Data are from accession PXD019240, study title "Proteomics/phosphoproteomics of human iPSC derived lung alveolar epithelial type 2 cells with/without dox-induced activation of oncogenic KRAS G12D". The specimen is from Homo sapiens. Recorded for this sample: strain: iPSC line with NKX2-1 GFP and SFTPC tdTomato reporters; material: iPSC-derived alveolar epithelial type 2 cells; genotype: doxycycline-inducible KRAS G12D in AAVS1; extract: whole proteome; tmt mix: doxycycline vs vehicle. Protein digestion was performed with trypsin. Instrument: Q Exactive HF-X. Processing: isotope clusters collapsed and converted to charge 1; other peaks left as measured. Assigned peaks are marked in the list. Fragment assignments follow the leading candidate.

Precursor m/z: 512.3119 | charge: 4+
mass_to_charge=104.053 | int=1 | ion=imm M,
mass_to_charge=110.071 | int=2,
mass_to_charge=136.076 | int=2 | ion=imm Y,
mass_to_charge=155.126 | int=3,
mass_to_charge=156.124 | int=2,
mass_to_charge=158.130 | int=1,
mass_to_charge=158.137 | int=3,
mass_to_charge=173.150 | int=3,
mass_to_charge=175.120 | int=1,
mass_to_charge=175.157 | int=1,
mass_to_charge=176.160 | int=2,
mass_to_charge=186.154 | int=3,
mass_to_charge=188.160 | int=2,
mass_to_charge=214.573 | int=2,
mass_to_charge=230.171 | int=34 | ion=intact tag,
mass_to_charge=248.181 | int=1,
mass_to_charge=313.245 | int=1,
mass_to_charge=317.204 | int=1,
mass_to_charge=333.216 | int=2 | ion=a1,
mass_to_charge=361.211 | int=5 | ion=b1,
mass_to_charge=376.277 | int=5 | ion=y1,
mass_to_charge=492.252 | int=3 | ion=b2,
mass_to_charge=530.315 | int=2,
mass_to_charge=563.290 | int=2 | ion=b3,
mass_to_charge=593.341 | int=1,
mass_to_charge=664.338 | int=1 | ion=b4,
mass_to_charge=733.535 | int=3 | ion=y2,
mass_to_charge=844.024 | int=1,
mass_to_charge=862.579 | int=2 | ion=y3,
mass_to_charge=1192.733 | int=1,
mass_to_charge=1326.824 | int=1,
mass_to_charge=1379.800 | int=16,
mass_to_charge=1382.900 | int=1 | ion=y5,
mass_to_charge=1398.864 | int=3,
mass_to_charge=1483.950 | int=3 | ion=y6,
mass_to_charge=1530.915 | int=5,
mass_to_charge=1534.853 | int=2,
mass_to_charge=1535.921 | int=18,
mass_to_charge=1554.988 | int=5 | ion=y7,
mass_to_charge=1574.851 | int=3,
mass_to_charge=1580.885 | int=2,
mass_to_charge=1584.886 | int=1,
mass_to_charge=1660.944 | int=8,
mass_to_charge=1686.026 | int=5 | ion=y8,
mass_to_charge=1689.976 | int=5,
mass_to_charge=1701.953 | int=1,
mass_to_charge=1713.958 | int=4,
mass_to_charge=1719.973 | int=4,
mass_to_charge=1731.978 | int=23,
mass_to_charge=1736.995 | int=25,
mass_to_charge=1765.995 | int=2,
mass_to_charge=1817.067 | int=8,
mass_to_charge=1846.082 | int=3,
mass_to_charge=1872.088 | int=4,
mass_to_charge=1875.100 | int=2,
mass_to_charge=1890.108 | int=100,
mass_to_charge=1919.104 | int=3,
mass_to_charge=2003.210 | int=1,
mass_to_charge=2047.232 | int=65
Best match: [TMT6plex]-MMATYK[TMT6plex]EK[TMT6plex]K[TMT6plex]
Confidence in the match: probable, 90%
Elemental formula: C81[13C]16H164N16[15N]4O22S2
Calculated mass: 2045.2189 Da
Source protein: Succinate dehydrogenase [ubiquinone] iron-sulfur subunit, mitochondrial (SDHB, P21912)
Organism: Homo sapiens
Order taken from the database: Y5-K6